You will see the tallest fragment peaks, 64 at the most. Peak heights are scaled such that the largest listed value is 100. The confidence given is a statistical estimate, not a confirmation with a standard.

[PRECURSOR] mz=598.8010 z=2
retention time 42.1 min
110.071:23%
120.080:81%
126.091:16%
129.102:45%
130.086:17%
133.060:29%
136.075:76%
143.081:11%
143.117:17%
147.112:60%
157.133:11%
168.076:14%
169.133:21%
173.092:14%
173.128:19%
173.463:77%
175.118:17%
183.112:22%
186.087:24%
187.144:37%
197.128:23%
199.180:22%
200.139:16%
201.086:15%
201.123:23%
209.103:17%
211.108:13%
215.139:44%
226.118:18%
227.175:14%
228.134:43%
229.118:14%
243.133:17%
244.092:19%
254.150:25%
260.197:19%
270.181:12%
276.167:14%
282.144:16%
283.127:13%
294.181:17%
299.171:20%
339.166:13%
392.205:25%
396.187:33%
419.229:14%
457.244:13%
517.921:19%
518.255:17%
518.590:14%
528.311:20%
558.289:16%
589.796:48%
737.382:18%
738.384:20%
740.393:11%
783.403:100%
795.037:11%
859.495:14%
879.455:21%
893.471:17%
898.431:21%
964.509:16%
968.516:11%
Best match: QGIDPQTYFK (99%)
PTMs: none; Formula: C55H81N13O17; Monoisotopic mass: 1195.5873 Da; Matched intensity: 40%; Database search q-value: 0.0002
Peak labels:
| m/z | ion |
|---|---|
| 120.080 | imm. F |
| 129.102 | y1-18 |
| 130.086 | y1-17 |
| 136.075 | imm. Y |
| 147.112 | y1 |
| 168.076 | b2-18 |
| 186.087 | b2 |
| 282.144 | b3-17 |
| 294.181 | y2 |
| 299.171 | b3 |
| 392.205 | y6^2 |
| 396.187 | b4-18 |
| 457.244 | y3 |
| 558.289 | y4 |
| 589.796 | p-18^2 |
| 783.403 | y6 |
| 898.431 | y7 |

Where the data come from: Cecal microbial cells incubated anaerobically at 37 °C in 10-fold diluted Gifu medium with 4 g/l inulin or U-13C-inulin; proteins trypsin-digested; label-free DDA LC-MS/MS on Orbitrap Fusion. enzyme=trypsin. Fragmentation: HCD; instrument: Orbitrap Fusion.